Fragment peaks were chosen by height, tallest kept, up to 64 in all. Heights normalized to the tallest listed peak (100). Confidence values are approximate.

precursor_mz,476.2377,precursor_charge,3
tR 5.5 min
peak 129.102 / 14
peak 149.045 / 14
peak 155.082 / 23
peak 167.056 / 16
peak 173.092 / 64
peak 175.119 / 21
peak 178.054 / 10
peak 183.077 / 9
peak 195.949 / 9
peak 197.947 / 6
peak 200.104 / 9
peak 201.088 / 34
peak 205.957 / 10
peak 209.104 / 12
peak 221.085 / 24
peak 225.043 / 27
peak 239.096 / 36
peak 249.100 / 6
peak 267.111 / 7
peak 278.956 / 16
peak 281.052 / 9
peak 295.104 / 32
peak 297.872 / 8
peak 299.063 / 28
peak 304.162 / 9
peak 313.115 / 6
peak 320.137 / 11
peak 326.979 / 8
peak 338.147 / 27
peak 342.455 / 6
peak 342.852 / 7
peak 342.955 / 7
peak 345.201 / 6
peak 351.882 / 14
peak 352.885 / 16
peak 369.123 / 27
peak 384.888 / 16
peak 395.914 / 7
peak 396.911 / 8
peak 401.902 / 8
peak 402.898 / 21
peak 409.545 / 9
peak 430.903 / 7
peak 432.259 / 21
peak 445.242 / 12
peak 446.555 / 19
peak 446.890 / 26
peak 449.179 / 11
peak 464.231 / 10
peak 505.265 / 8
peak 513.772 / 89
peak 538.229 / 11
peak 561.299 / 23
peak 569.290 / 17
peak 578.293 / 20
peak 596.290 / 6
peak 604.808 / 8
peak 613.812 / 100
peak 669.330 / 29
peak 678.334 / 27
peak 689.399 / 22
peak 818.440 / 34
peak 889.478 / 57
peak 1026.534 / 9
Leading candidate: AQ(deam)AEHAEKEKER
Probability correct: 0.99
Other possibilities: none in contention
Modifications: deamidation on Q2; Elemental formula: C58H95N19O23; Monoisotopic mass: 1425.6848 Da; Precursor mass error: +4.5 ppm; Share of listed intensity explained: 57%; Bond coverage: 11 of 11; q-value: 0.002; Protein: Bromodomain-containing protein 4 (BRD4, O60885); Protein positions: 1243-1254; Species: Homo sapiens; Neutral mass: 1425.691 Da; Residues whose order the peaks leave open: none
What each peak is: 173.09 [a2] | 175.12 [y1] | 183.08 [b2-H2O] | 201.09 [b2] | 209.10 [int HA] | 249.10 [int EH-H2O] | 267.11 [int EH] | 304.16 [y2] | 320.14 [int AEH-H2O] | 338.15 [int AEH] | 345.20 [y5++] | 409.55 [y10+++] | 432.26 [y3] | 445.24 [y7++] | 513.77 [y8++] | 538.23 [b5] | 561.30 [y4] | 569.29 [y9-H2O++] | 578.29 [y9++] | 604.81 [y10-H2O++] | 613.81 [y10++] | 669.33 [y11-H2O++] | 678.33 [y11++] | 689.40 [y5] | 818.44 [y6] | 889.48 [y7] | 1026.53 [y8]

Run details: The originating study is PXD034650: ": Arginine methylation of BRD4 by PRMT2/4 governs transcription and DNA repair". Source organism: Homo sapiens. Sample details: strain: HEK293T; material: Myc-BRD4 immunoprecipitate gel band; genotype: overexpression of Myc-BRD4. Cleavage enzyme: trypsin. Instrument: Orbitrap Fusion Lumos, HCD.